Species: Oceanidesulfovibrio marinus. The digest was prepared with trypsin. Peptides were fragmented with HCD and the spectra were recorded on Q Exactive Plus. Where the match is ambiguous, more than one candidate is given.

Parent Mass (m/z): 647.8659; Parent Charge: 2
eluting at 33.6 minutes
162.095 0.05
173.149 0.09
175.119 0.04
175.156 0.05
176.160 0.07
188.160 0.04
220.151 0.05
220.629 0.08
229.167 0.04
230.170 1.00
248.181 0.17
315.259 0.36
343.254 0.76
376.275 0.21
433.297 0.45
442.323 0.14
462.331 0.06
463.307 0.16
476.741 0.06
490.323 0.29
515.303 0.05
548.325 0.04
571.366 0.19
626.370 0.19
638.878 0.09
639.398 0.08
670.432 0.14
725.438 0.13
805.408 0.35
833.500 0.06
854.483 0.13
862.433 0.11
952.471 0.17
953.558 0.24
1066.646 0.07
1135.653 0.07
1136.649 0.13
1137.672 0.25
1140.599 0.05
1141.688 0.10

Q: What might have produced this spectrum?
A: {"[TMT6plex]-IFPC[Carbamidomethyl]N[Deamidated]GK[TMT6plex]": 0.99}

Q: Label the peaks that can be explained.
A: {"376.28": "y1", "433.30": "y2", "548.33": "y3", "805.41": "y5", "952.47": "y6", "476.74": "y6^2+", "343.25": "b1", "490.32": "b2", "862.43": "b5", "315.26": "a1", "462.33": "a2", "230.17": "whole tag"}

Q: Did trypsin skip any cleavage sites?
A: No missed sites.

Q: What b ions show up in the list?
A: b1, b2 and b5.